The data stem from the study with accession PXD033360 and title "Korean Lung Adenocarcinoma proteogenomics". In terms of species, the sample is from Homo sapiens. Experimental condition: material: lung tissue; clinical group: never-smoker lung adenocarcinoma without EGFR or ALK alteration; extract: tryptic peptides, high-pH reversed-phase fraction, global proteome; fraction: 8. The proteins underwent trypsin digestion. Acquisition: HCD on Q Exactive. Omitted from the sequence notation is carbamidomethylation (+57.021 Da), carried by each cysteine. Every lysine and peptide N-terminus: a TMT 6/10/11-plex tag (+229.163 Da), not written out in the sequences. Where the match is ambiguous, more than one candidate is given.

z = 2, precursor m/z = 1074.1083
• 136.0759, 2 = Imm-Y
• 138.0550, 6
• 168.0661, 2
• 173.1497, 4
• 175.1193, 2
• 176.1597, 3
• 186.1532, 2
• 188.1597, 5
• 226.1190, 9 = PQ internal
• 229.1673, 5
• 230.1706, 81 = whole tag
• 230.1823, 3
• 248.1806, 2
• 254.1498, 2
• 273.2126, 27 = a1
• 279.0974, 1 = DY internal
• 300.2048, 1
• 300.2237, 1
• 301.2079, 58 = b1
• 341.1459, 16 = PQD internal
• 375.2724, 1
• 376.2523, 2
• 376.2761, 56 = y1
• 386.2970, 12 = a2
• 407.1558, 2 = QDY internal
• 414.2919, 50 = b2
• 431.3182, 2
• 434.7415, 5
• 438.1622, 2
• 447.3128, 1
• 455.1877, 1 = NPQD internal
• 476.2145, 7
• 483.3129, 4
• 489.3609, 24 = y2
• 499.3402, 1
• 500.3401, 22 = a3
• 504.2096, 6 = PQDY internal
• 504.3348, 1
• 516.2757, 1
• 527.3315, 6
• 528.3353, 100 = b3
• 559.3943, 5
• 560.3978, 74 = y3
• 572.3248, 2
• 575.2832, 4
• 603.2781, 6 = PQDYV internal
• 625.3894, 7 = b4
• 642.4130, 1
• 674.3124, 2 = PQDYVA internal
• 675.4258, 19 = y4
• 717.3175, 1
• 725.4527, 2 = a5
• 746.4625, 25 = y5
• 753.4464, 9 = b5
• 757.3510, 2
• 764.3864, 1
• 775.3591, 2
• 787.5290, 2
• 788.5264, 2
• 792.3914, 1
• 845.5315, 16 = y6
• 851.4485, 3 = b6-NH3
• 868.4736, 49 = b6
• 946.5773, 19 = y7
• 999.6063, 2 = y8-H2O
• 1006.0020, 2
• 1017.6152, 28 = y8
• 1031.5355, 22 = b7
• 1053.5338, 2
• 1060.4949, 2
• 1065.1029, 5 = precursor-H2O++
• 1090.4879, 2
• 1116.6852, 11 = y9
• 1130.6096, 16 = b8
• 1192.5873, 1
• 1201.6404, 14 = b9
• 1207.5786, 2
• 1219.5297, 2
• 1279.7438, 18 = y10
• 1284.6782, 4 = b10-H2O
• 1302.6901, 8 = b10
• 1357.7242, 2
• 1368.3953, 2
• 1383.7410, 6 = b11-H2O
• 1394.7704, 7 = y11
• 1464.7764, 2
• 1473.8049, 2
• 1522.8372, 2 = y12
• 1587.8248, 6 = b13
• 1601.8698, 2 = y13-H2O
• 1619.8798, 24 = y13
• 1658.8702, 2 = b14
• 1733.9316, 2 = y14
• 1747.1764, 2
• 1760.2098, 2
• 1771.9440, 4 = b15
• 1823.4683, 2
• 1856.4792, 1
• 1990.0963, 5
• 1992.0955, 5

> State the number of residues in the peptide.
The peptide has 16 residues.

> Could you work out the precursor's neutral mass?
The m/z less the proton mass (1.00728), all multiplied by 2, is 2146.202 Da.

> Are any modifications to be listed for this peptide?
No modifications to list.

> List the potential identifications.
ALNPQDYVATVADALK [99%]